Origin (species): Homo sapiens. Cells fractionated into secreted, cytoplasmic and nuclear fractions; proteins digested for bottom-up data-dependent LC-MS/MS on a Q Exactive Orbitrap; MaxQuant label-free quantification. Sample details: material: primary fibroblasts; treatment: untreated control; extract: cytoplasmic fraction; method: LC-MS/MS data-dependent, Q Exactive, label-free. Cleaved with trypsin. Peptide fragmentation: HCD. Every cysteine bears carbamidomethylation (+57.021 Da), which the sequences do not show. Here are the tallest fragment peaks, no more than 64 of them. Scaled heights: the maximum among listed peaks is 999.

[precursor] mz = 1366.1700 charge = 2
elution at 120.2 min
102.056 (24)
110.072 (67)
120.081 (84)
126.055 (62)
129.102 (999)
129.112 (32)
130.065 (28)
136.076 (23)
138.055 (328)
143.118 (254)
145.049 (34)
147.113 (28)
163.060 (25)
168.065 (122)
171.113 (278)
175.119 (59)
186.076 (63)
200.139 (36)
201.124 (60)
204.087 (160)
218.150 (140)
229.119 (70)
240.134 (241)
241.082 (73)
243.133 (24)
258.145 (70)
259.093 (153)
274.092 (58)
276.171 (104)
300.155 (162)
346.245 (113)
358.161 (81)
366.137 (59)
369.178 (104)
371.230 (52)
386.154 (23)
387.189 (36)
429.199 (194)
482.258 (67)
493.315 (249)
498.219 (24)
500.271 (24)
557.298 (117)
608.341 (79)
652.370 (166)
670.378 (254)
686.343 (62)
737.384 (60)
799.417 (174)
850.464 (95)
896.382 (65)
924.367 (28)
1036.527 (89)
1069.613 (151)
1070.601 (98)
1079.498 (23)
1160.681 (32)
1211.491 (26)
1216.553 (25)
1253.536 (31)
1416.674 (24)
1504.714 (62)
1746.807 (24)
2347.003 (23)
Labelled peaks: 129.102 y1-H2O | 171.113 b2 | 143.118 a2 | 670.378 b6 | 493.315 y4 | 240.134 int(EK-H2O) | 429.199 b4 | 799.417 b7 | 652.370 b6-H2O | 300.155 b3 | 259.093 int(EE) | 218.150 y2 | 557.298 b5 | 346.245 y3 | 276.171 int(FK) | 369.178 int(EEK-H2O) | 850.464 y7 | 1036.527 y9 | 120.081 imm F | 358.161 int(VEE) | 608.341 y5 | 241.082 int(EE-H2O) | 258.145 int(EK) | 229.119 int(VE) | 110.072 imm H | 201.124 y2-NH3 | 737.384 y6 | 371.230 int(EKI) | 200.139 y2-H2O | 387.189 int(EEK) | 147.113 y1 | 102.056 imm E | 500.271 int(EEKI) | 1416.674 y12 | 243.133 int(IE)
Candidates:
1. AVEEKIEWLESHQDADIEDFKAK at M+1: fairly confident
Modifications: none
Chemical formula: C121H184N30O42
Calculated monoisotopic mass: 2729.3184 Da
Backbone bonds with an ion: 15 of 22
Protein match: Endoplasmic reticulum chaperone BiP (HSPA5, P11021)
Position in protein: 597-619
Organism: Homo sapiens
Observed mass: 2730.325 Da (M+1 peak)
Residues the ladder does not order: A1-V2, W8-S11, H12-D14, A15-D16